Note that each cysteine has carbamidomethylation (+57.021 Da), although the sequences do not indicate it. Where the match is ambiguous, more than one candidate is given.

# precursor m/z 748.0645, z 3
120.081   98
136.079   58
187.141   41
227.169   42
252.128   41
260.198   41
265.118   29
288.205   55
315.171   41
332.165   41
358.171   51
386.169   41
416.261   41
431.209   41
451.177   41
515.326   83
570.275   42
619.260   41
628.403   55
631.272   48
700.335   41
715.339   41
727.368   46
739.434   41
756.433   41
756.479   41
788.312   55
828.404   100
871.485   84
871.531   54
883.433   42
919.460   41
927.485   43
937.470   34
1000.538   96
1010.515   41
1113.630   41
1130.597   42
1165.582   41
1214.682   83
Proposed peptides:
  LSSFQHQVTTLEDQIVQLR	high, 99%
Modified residues: none
Calculated monoisotopic mass: 2241.1753 Da
Share of listed intensity explained: 47%
Backbone bonds with an ion: 12 of 18
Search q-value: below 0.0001
From protein: Keratin, type I cytoskeletal 13-like (LOC109111980, A0A8C1PR75)
Organism: Cyprinus carpio
Precursor neutral mass: 2241.172 Da
Marked peaks: 828.404 [b7]; 120.081 [immonium F]; 1000.538 [y8]; 871.485 [y7]; 515.326 [y4]; 1214.682 [y10]; 628.403 [y5]; 288.205 [y2]; 927.485 [b8]; 416.261 [y3]; 756.479 [y6]; 700.335 [b6]; 739.434 [y6-NH3]; 1010.515 [b9-H2O]; 1113.630 [y9]

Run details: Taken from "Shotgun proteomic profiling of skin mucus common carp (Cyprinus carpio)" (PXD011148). The sample under study is from Cyprinus carpio. The study examines how common carp skin mucus proteins change after exposure to the ciliate parasite Ichthyophthirius multifiliis. Fish were exposed by cohabitation with naturally infected gourami, and their skin mucus was sampled at 1 and 9 days post-exposure, alongside non-exposed controls (3 fish per group). Experimental condition: material: skin mucus; treatment: non-exposed control; group: non-exposed control. Protein cleavage by trypsin. Instrument = TripleTOF 5600.